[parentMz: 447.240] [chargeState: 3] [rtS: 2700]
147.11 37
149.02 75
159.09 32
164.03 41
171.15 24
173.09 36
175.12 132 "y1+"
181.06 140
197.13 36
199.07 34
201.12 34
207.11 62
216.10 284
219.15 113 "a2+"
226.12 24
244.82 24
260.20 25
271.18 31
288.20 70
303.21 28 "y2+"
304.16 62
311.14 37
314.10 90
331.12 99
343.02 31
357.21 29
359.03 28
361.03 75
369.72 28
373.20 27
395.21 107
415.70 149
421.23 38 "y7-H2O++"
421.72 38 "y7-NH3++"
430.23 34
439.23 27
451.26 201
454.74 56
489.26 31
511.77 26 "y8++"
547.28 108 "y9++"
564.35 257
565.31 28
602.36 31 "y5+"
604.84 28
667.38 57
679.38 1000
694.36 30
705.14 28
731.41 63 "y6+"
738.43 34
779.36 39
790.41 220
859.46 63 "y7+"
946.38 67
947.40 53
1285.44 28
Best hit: FVAYQEAVEKR (high)
Modifications: none | Formula: C61H94N16O18 | Theoretical neutral mass: 1338.6932 Da | Share of listed intensity explained: 14% | Backbone bonds with an ion: 7 of 10 | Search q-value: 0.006 | Neutral mass: 1338.698 Da | Order taken from the database: F1-V2, A7-E9

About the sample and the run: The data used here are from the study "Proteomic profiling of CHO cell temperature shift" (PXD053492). The material is from Cricetulus griseus. Conditions of this sample: strain: CHO-K1 (monoclonal antibody producing); material: cells; medium: SFM-II; treatment: temperature shift to 31 °C. Protease used: trypsin. Acquired on Orbitrap Eclipse with HCD.